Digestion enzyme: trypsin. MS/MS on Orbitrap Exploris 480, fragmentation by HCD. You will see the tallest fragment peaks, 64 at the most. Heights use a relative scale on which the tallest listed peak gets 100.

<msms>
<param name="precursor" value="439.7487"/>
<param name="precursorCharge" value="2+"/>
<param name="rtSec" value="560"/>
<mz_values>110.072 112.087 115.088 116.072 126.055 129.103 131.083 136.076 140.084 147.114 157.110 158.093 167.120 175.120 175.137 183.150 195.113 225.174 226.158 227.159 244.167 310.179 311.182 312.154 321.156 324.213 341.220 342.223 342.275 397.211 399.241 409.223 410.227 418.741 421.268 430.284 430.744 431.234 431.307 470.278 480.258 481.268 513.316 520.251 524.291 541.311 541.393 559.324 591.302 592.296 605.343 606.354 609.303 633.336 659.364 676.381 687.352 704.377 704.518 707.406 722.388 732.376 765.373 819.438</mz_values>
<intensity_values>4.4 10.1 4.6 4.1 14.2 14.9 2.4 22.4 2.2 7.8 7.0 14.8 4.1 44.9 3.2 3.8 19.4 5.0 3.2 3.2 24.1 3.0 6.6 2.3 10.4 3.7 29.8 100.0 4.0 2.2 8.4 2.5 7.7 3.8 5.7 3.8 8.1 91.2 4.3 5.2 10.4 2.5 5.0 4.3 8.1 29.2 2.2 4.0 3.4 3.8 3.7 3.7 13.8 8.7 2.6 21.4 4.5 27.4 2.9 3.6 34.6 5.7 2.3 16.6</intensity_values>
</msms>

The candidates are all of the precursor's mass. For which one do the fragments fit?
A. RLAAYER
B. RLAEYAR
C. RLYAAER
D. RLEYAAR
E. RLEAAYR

E (RLEAAYR).

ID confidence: 0.99
What each peak is: Imm-R-NH3 112.087 | Imm-Y 136.076 | y1-H2O+ 157.110 | y1-NH3+ 158.093 | y1+ 175.120 | y2-NH3+ 321.156 | b3+ 399.241 | y3+ 409.223 | p-H2O++ 430.744 | p-NH3++ 431.234 | b4+ 470.278 | y4+ 480.258 | a5+ 513.316 | b5-NH3+ 524.291 | b5+ 541.311 | y5-H2O+ 591.302 | y5+ 609.303 | a6+ 676.381 | b6-NH3+ 687.352 | b6+ 704.377 | y6+ 722.388